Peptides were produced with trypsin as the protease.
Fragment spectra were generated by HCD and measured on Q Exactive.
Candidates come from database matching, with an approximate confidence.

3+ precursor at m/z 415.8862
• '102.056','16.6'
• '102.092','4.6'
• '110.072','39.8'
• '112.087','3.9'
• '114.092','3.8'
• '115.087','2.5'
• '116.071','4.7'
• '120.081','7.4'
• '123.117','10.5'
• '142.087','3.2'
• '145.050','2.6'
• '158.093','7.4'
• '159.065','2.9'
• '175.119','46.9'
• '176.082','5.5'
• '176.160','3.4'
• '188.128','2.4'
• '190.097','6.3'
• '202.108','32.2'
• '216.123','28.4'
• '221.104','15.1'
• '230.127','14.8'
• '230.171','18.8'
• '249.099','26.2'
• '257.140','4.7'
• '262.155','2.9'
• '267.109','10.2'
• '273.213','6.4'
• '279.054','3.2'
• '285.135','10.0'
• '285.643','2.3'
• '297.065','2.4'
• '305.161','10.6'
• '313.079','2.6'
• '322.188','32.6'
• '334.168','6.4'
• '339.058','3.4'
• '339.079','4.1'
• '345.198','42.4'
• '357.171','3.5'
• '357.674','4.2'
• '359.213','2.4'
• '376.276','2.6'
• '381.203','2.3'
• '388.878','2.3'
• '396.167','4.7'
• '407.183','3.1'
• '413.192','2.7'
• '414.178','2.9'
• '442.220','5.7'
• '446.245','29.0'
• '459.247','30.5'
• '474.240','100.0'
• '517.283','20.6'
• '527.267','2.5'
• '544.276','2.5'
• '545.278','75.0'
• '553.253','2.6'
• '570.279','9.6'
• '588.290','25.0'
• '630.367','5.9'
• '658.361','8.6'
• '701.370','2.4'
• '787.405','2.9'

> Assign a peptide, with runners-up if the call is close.
(+229.16)-DEAIEHFR
Certainty: 99%

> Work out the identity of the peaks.
102.06 [E immonium]; 110.07 [H immonium]; 112.09 [R-NH3 immonium]; 120.08 [F immonium]; 158.09 [y1-NH3]; 175.12 [y1]; 230.13 [y3^2+]; 230.17 [intact tag]; 249.10 [internal EH-H2O]; 257.14 [internal HF-CO]; 267.11 [internal EH]; 285.14 [internal HF]; 285.64 [y4-H2O^2+]; 305.16 [y2-NH3]; 322.19 [y2]; 345.20 [b1]; 396.17 [internal EHF-H2O]; 414.18 [internal EHF]; 442.22 [y3-NH3]; 446.25 [a2]; 459.25 [y3]; 474.24 [b2]; 517.28 [a3]; 527.27 [b3-H2O]; 545.28 [b3]; 570.28 [y4-H2O]; 588.29 [y4]; 630.37 [a4]; 658.36 [b4]; 701.37 [y5]; 787.41 [b5]

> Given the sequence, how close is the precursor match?
The m/z calculates to 415.8857, so the error is +1.2 ppm.

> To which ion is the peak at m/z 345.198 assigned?
m/z 345.198 represents b1, namely the first residue (D), charge 1+.

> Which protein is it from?
Complex I intermediate-associated protein 30, mitochondrial (Ndufaf1, Q9CWX2), residues 89 to 96.